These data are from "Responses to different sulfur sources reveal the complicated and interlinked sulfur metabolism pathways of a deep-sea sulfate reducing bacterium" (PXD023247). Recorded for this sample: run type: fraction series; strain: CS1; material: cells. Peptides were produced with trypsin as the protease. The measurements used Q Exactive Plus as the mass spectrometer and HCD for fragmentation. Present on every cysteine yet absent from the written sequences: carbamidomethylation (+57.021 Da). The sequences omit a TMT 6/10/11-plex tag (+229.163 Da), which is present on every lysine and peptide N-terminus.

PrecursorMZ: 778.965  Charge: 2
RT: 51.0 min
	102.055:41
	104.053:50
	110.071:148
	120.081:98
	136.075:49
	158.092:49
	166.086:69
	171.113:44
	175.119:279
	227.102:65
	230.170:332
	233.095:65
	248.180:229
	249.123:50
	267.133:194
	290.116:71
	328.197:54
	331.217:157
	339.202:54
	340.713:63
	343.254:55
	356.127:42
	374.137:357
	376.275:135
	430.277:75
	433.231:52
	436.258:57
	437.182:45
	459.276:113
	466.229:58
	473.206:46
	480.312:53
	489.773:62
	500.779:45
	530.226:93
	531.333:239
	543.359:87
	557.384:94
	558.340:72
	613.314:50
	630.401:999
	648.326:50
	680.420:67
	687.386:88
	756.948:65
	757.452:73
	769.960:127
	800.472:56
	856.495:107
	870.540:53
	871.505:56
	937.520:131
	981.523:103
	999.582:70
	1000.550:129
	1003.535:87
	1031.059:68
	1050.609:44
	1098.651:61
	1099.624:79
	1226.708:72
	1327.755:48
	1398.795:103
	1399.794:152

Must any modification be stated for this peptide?
No modifications to list.

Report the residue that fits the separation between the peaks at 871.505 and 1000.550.
For a gap of 129.045, the match is glutamate (E), with residue mass 129.043.

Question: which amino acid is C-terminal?
Arginine (R).

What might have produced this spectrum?
TQVELAEVLGIR - 0.99

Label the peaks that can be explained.
175.119: y1
757.452: y7
870.540: y8
999.582: y9
1098.651: y10
1226.708: y11
331.217: b1
459.276: b2
558.340: b3
687.386: b4
800.472: b5
871.505: b6
1000.550: b7
1099.624: b8
158.092: y1-NH3
328.197: y3-NH3
769.960: prec-H2O^2+
102.055: immonium E
230.170: cleaved tag